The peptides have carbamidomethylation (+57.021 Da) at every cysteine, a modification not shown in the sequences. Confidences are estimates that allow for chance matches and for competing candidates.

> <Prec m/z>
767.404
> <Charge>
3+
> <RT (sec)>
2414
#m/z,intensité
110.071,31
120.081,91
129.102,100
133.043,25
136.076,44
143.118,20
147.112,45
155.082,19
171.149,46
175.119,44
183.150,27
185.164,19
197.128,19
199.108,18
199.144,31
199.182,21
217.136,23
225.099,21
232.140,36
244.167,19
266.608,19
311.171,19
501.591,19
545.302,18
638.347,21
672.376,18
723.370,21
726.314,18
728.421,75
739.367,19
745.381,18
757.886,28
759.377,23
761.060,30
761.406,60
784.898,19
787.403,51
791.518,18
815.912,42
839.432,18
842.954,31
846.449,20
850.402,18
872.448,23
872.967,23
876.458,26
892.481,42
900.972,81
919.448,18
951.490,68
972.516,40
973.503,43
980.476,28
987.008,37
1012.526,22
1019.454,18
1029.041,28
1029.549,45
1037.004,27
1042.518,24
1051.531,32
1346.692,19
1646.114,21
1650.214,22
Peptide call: VVEATGLGPPQYVAQVTSRDGR, probability 90%
PTMs: none
Formula: C99H162N30O33
Cleavages seen: 9 of 21
Precursor neutral mass: 2299.190 Da
Order not fixed by the main ion series: P9-D20
Marked peaks:
- 900.972: y_17 2+
- 951.490: y_18 2+
- 761.406: prec-H2O 3+
- 787.403: y_14 2+
- 171.149: a_2
- 175.119: y_1
- 136.076: imm Y
- 815.912: y_15 2+
- 987.008: y_19 2+
- 232.140: y_2
- 1051.531: y_20 2+
- 199.144: b_2
- 1042.518: y_20-H2O 2+
- 872.448: y_16 2+

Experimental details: Recorded for this sample: run type: standard. MS2 fragmentation method: HCD. These are synthetic peptides, not a digest.